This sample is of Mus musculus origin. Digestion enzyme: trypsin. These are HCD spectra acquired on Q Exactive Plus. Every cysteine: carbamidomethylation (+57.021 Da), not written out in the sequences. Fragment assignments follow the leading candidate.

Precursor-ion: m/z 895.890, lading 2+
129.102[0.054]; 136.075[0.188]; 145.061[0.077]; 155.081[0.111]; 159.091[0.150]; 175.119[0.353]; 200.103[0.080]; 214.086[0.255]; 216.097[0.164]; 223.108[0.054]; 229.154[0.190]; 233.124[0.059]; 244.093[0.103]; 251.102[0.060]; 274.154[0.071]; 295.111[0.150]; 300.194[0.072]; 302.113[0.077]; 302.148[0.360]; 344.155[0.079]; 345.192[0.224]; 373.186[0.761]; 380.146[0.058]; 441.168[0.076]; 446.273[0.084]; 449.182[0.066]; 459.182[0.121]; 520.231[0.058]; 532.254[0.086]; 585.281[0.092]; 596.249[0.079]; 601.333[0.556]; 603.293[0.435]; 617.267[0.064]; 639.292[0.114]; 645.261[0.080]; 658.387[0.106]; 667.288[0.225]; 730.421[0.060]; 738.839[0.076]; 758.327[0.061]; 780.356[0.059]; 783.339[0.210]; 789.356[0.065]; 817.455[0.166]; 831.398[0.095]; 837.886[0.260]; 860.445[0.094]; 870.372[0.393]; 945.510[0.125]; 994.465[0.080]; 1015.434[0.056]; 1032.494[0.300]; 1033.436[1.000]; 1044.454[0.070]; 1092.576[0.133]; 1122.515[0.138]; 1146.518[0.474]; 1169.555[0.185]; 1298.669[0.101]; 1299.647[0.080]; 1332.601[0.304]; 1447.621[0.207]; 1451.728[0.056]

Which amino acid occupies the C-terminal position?
R = arginine.

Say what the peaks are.
175.119 y1 +R, 639.292 y4 +YWD, 783.339 y6 +GS, 870.372 y7 +S, 1033.436 y8 +Y, 1146.518 y9 +I, 1332.601 y10 +W, 1447.621 y11 +D, 145.061 b2 +SG, 216.097 b3 +A, 344.155 b4 +Q, 459.182 b5 +D, 645.261 b6 +W, 1015.434 y8-H2O, 441.168 b5-H2O, 617.267 a6, 136.075 imm. Y, 159.091 imm. W

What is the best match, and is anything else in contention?
1. SGAQDWIYSGSYWDR - 0.99

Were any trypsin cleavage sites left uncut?
No.

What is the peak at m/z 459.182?
The ion at m/z 459.182 is b5, corresponding to the first 5 residues (SGAQD), charge 1+.